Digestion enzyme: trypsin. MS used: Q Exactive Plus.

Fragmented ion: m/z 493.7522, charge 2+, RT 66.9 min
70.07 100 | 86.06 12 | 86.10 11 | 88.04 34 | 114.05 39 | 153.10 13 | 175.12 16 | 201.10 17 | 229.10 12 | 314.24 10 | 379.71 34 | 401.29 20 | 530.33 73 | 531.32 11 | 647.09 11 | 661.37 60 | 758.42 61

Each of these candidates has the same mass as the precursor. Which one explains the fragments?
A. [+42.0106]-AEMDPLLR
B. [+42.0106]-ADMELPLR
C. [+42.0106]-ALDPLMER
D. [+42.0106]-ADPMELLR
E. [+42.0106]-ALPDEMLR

Answer: D

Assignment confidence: almost certain, 99%
Marked peaks: {"70.07": "immonium P", "530.33": "y4", "758.42": "y6", "661.37": "y5", "114.05": "b1", "379.71": "y6^2", "88.04": "immonium D", "401.29": "y3", "201.10": "internal PM-CO", "175.12": "y1", "86.06": "a1", "229.10": "internal PM", "86.10": "immonium L/I"}